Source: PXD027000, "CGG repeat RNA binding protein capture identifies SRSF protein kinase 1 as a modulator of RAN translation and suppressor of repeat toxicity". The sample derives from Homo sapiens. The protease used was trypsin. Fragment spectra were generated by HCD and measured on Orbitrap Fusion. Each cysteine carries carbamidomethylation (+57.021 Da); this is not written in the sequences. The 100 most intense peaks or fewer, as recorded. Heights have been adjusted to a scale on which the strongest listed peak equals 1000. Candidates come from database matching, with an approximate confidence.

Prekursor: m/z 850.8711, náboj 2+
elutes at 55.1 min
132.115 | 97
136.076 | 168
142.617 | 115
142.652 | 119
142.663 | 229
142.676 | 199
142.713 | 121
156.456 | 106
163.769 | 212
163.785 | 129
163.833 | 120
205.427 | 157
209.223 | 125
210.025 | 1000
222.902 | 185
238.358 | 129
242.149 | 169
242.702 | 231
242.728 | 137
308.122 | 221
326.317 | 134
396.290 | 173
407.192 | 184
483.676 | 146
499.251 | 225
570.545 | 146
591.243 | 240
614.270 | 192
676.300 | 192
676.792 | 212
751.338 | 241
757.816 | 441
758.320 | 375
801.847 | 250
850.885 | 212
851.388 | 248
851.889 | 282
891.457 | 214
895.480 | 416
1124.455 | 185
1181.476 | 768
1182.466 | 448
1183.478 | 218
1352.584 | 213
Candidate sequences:
1. VSYGIGDEEHDQEGR[+10.0083] (99%)
Calculated monoisotopic mass: 1699.7313 Da
Mass error: -2.2 ppm
Matched intensity: 35%
Bonds covered: 9 of 14
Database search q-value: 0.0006
Protein: DNA repair nuclease/redox regulator APEX1 (APEX1, P27695)
Protein positions: 142-156
Taxon: Homo sapiens
Residues whose order the peaks leave open: V1-S2, D7-E9, Q12-E13, G14-R15
Fragment matches: {"242.149": "y(2) +GR[+10.0083]", "499.251": "y(4) +QE", "614.270": "y(5) +D", "751.338": "y(6) +H", "1124.455": "y(9) +DEE", "1181.476": "y(10) +G", "591.243": "y(10) 2+", "676.300": "y(12) 2+ +GI", "757.816": "y(13) 2+ +Y", "407.192": "b(4)", "308.122": "internal-SYG", "136.076": "Y immonium", "758.320": "y(13) 2+ isotope"}